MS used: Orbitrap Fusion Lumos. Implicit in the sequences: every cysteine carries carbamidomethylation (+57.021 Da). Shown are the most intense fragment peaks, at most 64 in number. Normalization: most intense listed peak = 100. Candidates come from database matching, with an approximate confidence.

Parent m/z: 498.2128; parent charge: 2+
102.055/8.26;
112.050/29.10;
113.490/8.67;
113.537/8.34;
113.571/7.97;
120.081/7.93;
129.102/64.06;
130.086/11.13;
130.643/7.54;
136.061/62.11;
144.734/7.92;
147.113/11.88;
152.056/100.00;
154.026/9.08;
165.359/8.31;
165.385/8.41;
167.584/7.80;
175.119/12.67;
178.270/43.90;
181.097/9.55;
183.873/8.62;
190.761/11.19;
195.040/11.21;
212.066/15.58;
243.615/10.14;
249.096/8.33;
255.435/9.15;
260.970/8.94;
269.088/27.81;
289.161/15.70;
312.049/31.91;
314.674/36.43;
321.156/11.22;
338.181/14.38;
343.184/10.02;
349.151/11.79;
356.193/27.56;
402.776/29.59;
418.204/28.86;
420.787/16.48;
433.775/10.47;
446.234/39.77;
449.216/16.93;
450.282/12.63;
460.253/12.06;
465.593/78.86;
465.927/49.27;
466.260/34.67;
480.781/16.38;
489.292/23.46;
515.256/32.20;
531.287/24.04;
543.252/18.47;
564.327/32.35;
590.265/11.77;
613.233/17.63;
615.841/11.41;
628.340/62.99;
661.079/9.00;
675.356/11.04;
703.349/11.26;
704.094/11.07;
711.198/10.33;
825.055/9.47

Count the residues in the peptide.
8 amino acid residues.

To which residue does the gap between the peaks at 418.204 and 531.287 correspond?
The residue matching the gap of 113.083 is leucine or isoleucine (L/I), residue mass 113.084.

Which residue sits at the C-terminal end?
R, that is, arginine.

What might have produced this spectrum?
EGT[+79.9663]PLENR
Assignment confidence: 99%

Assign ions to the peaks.
628.340 is y5+; 314.674 is y5++; 418.204 is y3+; 356.193 is y6-H3PO4++; 531.287 is y4+; 289.161 is y2+; 175.119 is y1+; 102.055 is a1+

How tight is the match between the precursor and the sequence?
The expected m/z is 498.2133, making the error -1.0 ppm.

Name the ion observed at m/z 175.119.
You are looking at y1+ at m/z 175.119, which corresponds to the last residue (R), charge 1+.

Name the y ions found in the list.
y1, y2, y3, y4 and y5.